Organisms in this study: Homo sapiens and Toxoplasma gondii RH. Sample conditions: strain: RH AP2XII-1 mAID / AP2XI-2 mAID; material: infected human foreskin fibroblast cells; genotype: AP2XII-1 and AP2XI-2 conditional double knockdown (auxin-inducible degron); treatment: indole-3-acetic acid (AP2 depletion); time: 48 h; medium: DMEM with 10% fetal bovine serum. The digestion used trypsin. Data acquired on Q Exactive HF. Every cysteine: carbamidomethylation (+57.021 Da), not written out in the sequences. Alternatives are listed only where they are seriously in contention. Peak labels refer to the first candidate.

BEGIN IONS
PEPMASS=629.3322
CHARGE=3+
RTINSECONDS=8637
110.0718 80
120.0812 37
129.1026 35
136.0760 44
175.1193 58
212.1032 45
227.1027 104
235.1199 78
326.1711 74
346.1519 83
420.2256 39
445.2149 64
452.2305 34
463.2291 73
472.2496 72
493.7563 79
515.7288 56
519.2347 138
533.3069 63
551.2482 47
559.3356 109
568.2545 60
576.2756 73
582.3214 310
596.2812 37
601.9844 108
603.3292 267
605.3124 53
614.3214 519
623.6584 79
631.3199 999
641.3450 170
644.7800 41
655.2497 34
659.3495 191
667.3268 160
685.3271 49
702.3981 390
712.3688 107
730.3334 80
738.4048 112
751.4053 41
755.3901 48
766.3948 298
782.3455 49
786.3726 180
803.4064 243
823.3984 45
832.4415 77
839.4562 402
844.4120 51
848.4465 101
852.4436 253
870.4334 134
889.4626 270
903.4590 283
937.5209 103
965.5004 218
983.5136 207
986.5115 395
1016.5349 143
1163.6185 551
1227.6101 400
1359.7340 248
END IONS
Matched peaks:
110.0718: Imm-H
175.1193: y1
235.1199: b2
326.1711: internal PEV
346.1519: b3-18
445.2149: b4-18
452.2305: y7(2+)
463.2291: b4
582.3214: y10-64(2+)
603.3292: y5-64
605.3124: y10-18(2+)
614.3214: y10(2+)
623.6584: prec-17(3+)
641.3450: b6-18
659.3495: b6
667.3268: y5
702.3981: y6-64
712.3688: y12(2+)
738.4048: b7-18
766.3948: y6
839.4562: y7-64
852.4436: b8-18
870.4334: b8
903.4590: y7
983.5136: b9
1016.5349: y8
Putative peptide: HPEVPVPNLHVMM[+15.9949]TLR (low, 60%); alternatively HPEVPVPNLHVM[+15.9949]MTLR (very low, 35%)
Positional isomers that this scan does not fully resolve.
Protein: Ribosomal protein RPS10 (BN1205_055450, B9PX63)
Residues: 40-55
Measured neutral mass: 1884.975 Da